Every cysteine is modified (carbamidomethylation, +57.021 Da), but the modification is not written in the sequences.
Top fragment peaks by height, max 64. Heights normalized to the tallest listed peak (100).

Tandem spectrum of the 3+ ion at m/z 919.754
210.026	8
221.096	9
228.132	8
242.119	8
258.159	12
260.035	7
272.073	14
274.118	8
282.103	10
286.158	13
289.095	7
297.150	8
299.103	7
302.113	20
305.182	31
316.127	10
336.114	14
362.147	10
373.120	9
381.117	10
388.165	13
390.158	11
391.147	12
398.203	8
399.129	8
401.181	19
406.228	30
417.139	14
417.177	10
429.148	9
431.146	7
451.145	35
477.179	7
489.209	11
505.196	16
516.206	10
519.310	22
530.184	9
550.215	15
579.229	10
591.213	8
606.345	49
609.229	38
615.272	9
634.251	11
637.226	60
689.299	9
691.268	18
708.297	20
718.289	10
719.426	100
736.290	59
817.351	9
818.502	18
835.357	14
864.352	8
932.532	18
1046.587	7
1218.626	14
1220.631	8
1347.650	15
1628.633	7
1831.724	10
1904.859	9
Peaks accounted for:
mz,ion
305.182,y3
406.228,y4
519.310,y5
606.345,y6
719.426,y7
818.502,y8
932.532,y9
1046.587,y10
1218.626,y12
1347.650,y13
221.096,b2
336.114,b3
451.145,b4
637.226,b5
736.290,b6
835.357,b7
1904.859,y17-H2O
718.289,b6-H2O
817.351,b7-H2O
609.229,a5
708.297,a6
228.132,internal VQ
274.118,internal DW-CO
289.095,internal QC
302.113,internal DW
316.127,internal WE
388.165,internal VQC
401.181,internal DWV
417.139,internal DDW
417.177,internal TWE
489.209,internal VQCT
516.206,internal DDWV
Top hit: GYDDWVVQCTWEGDNNVLSLTSAK
Probability: 99%
Other contenders: -
Molecular formula: C120H177N31O42S
Calculated mass: 2756.2388 Da
Share of listed intensity explained: 69%
Backbone bonds with an ion: 16 of 23
Species: Saccharomyces cerevisiae
Measured neutral mass: 2756.240 Da
Stretches of unproven order: G1-Y2, Q8-W11, G13-D14, S22-K24

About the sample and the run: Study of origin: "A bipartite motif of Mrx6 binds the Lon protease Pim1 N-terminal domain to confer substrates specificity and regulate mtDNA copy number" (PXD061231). Taxonomy: Saccharomyces cerevisiae. Recorded for this sample: material: mitochondria. Digestion of the proteins employed trypsin. The mass spectrometer used for acquisition was impact II. Fragment peaks have been charge-reduced to 1+ wherever their charge could be determined.